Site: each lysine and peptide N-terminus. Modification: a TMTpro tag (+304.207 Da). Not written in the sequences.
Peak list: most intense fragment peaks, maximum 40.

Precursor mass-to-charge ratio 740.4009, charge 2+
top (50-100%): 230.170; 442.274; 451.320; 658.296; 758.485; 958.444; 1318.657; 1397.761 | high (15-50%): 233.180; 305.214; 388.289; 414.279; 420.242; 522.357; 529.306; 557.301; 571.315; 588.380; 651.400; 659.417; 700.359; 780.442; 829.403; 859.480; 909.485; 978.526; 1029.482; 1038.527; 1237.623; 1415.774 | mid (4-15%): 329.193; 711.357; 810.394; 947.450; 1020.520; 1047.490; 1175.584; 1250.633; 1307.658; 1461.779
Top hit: HEEEEAK, very high, 99%
Modifications: only the fixed ones; Elemental formula: C51[13C]14H104N12[15N]4O22; Calculated mass: 1478.7862 Da; Precursor error: +0.7 ppm; Bonds covered: 6 of 6; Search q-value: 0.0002; Precursor neutral mass: 1478.787 Da
Annotated peaks:
| m/z | ion |
|---|---|
| 305.214 | cleaved tag |
| 414.279 | a1 |
| 442.274 | b1 |
| 451.320 | y1 |
| 522.357 | y2 |
| 571.315 | b2 |
| 651.400 | y3 |
| 700.359 | b3 |
| 780.442 | y4 |
| 829.403 | b4 |
| 909.485 | y5 |
| 958.444 | b5 |
| 1020.520 | y6-18 |
| 1029.482 | b6 |
| 1038.527 | y6 |

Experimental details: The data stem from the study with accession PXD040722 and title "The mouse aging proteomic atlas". Sampled organism(s): Mus musculus. Sample details: strain: C57BL/6J; genotype: wild type; mixed in run: ages 6, 15, 24 and 30 months. Cleavage enzyme: trypsin. The mass spectrometer used for acquisition was Orbitrap Fusion Lumos.